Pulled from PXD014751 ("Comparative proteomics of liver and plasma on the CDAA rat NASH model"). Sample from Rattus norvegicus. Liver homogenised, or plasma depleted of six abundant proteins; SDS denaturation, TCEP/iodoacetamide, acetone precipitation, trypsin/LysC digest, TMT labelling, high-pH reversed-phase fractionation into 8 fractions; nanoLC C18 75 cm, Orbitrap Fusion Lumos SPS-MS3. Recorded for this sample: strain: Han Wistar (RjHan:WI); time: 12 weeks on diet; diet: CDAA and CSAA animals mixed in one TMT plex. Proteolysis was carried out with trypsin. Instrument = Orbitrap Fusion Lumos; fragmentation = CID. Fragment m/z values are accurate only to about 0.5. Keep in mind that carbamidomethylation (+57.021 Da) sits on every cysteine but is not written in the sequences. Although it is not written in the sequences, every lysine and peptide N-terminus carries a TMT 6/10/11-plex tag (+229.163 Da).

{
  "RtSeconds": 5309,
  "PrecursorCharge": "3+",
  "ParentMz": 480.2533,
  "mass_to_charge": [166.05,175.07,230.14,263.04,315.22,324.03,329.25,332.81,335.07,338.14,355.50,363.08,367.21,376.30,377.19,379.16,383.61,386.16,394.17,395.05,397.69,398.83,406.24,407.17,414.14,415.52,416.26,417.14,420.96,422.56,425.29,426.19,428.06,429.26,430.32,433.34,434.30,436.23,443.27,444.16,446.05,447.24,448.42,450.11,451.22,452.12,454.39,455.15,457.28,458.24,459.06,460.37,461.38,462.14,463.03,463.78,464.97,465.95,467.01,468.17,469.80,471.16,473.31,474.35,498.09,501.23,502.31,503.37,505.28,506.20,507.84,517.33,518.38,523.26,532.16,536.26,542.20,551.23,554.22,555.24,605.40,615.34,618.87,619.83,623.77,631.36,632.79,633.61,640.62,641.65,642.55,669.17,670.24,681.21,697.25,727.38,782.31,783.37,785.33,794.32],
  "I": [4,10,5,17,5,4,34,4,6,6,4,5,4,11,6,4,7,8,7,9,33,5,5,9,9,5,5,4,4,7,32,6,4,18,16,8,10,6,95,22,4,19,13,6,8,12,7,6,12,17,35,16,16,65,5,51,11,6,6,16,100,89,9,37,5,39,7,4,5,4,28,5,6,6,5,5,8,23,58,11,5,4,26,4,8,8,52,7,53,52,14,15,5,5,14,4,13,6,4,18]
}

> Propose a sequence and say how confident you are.
GVDRIDESYR
Match confidence: high, 99%

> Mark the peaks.
y1 (175.07), b4(2+) (329.25), y2 (338.14), y3-H2O (407.17), y3 (425.29), y3 13C (426.19), b6-H2O(2+) (434.30), b6(2+) (443.27), y7(2+) (469.80), a3 (473.31), precursor-H2O(3+) (474.35), b3 (501.23), b3 13C (502.31), b7(2+) (507.84), b8(2+) (551.23), y4 (554.22), y4 13C (555.24), b9(2+) (632.79), y5 (669.17), y5 13C (670.24), y6 (782.31), y6 13C (783.37)

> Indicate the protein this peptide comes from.
SEC23-interacting protein (Sec23ip, A6IA18), residues 800 to 809.